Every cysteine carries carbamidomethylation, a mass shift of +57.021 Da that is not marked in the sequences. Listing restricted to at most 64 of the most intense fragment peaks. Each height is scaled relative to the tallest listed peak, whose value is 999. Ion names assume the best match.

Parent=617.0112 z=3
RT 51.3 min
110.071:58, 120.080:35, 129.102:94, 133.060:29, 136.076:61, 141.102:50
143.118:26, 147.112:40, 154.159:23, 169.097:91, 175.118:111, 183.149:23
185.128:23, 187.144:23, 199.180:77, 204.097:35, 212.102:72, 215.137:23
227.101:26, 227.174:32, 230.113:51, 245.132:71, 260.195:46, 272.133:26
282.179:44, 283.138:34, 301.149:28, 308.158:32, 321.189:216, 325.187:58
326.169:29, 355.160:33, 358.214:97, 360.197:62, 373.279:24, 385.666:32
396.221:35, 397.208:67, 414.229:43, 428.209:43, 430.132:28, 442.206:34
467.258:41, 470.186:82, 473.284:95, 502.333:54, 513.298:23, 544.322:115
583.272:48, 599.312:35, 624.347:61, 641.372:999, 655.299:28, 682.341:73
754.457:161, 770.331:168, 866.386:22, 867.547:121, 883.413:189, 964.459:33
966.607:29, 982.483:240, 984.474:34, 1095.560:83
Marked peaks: 175.12 is y(1) +R | 360.20 is y(3) +AN | 473.28 is y(4) +L | 544.32 is y(5) +A | 641.37 is y(6) +P | 321.19 is y(6) 2+ | 754.46 is y(7) +L | 867.55 is y(8) +I | 966.61 is y(9) +V | 301.15 is b(3) +DGK | 655.30 is b(6) +PEQ | 770.33 is b(7) +D | 385.67 is b(7) 2+ | 883.41 is b(8) +L | 442.21 is b(8) 2+ | 982.48 is b(9) +V | 1095.56 is b(10) +I | 272.13 is y(2)-NH3 | 624.35 is y(6)-NH3 | 283.14 is b(3)-H2O | 866.39 is b(8)-NH3 | 964.46 is b(9)-H2O | 141.10 is int(PA-CO) | 169.10 is int(PA) | 185.13 is int(AL) | 199.18 is int(IL-CO) | 227.10 is int(PE) | 227.17 is int(IL) | 282.18 is int(LPA) | 355.16 is int(PEQ) | 467.26 is int(PALAN) | 470.19 is int(PEQD) | 583.27 is int(PEQDL) | 682.34 is int(PEQDLV)
What it could be:
- DGKPEQDLVILPALANR, near certain, 99%
PTMs: none
Chemical formula: C81H137N23O26
Monoisotopic mass: 1848.0105 Da
Matched intensity: 73%
Bond coverage: 11 of 16
Precursor neutral mass: 1848.012 Da
Order not fixed by the main ion series: D1-K3, P4-Q6, A15-N16

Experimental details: Enzyme: trypsin. These are HCD spectra acquired on Q Exactive.